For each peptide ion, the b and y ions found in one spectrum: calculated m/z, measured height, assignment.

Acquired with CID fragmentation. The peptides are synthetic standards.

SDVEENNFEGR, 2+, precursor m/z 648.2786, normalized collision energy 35
1121.44  52 [b10]
1093.49  91 [y9]
1064.42  169 [b9]
994.42  883 [y8]
935.37  234 [b8]
865.38  1000 [y7]
788.31  195 [b7]
736.34  805 [y6]
674.26  104 [b6]
622.29  559 [y5]
604.76  78 [y10++]
560.22  299 [b5]
547.25  922 [y9++]
508.25  493 [y4]
497.71  78 [y8++]
433.19  26 [y7++]
431.18  286 [b4]
368.67  26 [y6++]
361.18  403 [y3]
302.13  208 [b3]
232.14  338 [y2]
203.07  39 [b2]

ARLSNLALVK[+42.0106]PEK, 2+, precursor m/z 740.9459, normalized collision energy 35
1334.78  90 [b12]
1253.75  40 [y11]
1108.68  1000 [b10]
1053.63  10 [y9]
939.59  60 [y8]
938.58  370 [b9]
839.51  120 [b8]
826.50  30 [y7]
755.47  40 [y6]
726.43  70 [b7]
655.39  30 [b6]
642.38  60 [y5]
627.38  20 [y11++]
554.85  20 [b10++]
543.31  230 [y4]
542.30  10 [b5]
373.21  370 [y3]
276.16  20 [y2]

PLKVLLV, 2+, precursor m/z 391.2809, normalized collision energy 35
684.50  170 [y6]
664.48  440 [b6]
571.42  440 [y5]
551.39  200 [b5]
443.32  20 [y4]
438.31  90 [b4]
344.25  10 [y3]
342.75  20 [y6++]
339.24  70 [b3]
332.74  1000 [b6++]
276.20  30 [b5++]
231.17  150 [y2]
211.14  110 [b2]
118.09  70 [y1]

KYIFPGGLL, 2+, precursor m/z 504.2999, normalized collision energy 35
876.50  800 [b8]
763.41  170 [b7]
716.43  30 [y7]
706.39  20 [b6]
649.37  30 [b5]
603.35  500 [y6]
552.32  1000 [b4]
456.28  990 [y5]
438.75  480 [b8++]
405.25  460 [b3]
382.21  50 [b7++]
359.23  20 [y4]
325.19  10 [b5++]
302.21  10 [y3]
292.17  10 [b2]
245.19  50 [y2]

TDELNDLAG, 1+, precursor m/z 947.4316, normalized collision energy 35
872.40  1000 [b8]
801.36  520 [b7]
731.36  20 [y7]
688.28  90 [b6]
602.31  20 [y6]
573.25  30 [b5]
489.23  10 [y5]
459.21  20 [b4]

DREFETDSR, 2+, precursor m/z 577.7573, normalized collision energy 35
980.40  40 [b8]
893.36  1000 [b7]
883.38  50 [y7]
778.34  80 [b6]
754.34  30 [y6]
677.29  70 [b5]
607.27  10 [y5]
548.25  130 [b4]
520.24  810 [y8++]
490.70  20 [b8++]
478.23  90 [y4]
447.19  20 [b7++]
401.18  20 [b3]
377.18  20 [y3]
272.14  30 [b2]
262.15  760 [y2]
175.12  30 [y1]

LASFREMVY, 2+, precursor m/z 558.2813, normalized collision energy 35
1002.47  50 [y8]
934.48  1000 [b8]
931.43  440 [y7]
844.40  50 [y6]
835.41  340 [b7]
704.37  40 [b6]
697.33  50 [y5]
575.33  50 [b5]
541.23  70 [y4]
501.74  30 [y8++]
467.74  590 [b8++]
466.22  110 [y7++]
418.21  90 [b7++]
412.19  20 [y3]
281.15  180 [y2]
272.16  20 [b3]
185.13  100 [b2]
182.08  340 [y1]

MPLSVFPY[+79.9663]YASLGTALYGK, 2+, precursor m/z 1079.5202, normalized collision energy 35
1816.86  50 [y16]
1791.84  20 [b16]
1729.82  60 [y15]
1630.76  590 [y14]
1607.72  20 [b14]
1483.69  1000 [y13]
1449.65  40 [b12]
1386.63  30 [y12]
1336.57  40 [b11]
1249.54  50 [b10]
1178.50  40 [b9]
1143.60  50 [y11]
1015.44  110 [b8]
1014.00  80 [y18++]
980.54  100 [y10]
965.47  60 [y17++]
909.50  80 [y9]
865.42  40 [y15++]
822.47  60 [y8]
815.88  130 [y14++]
772.41  20 [b7]
742.35  80 [y13++]
709.39  80 [y7]
693.82  20 [y12++]
675.35  150 [b6]
572.31  20 [y11++]
551.32  20 [y5]
528.29  60 [b5]
490.77  10 [y10++]
480.28  20 [y4]
455.26  10 [y9++]
429.22  10 [b4]
367.20  20 [y3]
342.18  40 [b3]

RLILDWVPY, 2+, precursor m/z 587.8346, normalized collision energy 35
993.59  20 [b8]
896.54  1000 [b7]
797.47  40 [b6]
611.39  10 [b5]
564.28  50 [y4]
497.30  80 [b8++]
496.36  40 [b4]
448.77  20 [b7++]
378.20  30 [y3]
279.13  770 [y2]
182.08  10 [y1]

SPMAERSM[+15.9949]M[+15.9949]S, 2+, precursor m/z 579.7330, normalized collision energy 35
974.37  350 [y8]
906.38  240 [b8]
843.33  780 [y7]
772.30  610 [y6]
759.35  100 [b7]
672.31  330 [b6]
643.25  260 [y5]
536.22  670 [y9++]
527.21  1000 [b9++]
516.21  180 [b5]
487.15  650 [y4]
453.69  160 [b8++]
422.17  20 [y7++]
400.12  130 [y3]
387.17  170 [b4]
316.13  130 [b3]
253.09  130 [y2]
185.09  80 [b2]

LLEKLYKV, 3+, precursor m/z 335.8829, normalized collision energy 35
522.33  20 [y4]
446.78  1000 [y7++]
409.24  30 [y3]
390.24  840 [y6++]
325.72  30 [y5++]
261.67  30 [y4++]
227.18  130 [b2]